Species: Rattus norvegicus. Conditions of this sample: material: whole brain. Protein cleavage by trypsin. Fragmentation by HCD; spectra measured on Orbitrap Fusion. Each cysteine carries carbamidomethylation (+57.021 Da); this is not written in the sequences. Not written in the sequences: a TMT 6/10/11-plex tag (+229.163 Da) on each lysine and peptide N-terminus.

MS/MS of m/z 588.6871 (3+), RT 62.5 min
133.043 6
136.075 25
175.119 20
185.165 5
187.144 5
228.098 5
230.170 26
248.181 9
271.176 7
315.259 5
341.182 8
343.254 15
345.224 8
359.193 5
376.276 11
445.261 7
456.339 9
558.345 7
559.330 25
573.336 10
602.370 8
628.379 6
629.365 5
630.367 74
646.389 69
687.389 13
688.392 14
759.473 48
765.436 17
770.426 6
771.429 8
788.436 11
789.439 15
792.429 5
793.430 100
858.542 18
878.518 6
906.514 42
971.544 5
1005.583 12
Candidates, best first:
- ISEAYLVLGSTILR [confident]
Modified residues: only the fixed ones | Backbone bonds with an ion: 8 of 13 | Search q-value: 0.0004 | Taxon: Rattus norvegicus | Precursor neutral mass: 1763.039 Da | Residues the ladder does not order: S2-E3, G9-L13
Peak assignments:
133.043 6 n/a
136.075 25 immonium Y
175.119 20 y1
185.165 5 n/a
187.144 5 n/a
228.098 5 n/a
230.170 26 cleaved tag
248.181 9 n/a
271.176 7 y2-NH3
315.259 5 a1
341.182 8 n/a
343.254 15 b1
345.224 8 n/a
359.193 5 LGST internal
376.276 11 n/a
445.261 7 n/a
456.339 9 n/a
558.345 7 n/a
559.330 25 b3
573.336 10 n/a
602.370 8 a4
628.379 6 y6-H2O
629.365 5 y6-NH3
630.367 74 b4
646.389 69 y6
687.389 13 n/a
688.392 14 n/a
759.473 48 y7
765.436 17 a5
770.426 6 n/a
771.429 8 n/a
788.436 11 n/a
789.439 15 n/a
792.429 5 n/a
793.430 100 b5
858.542 18 y8
878.518 6 a6
906.514 42 b6
971.544 5 n/a
1005.583 12 b7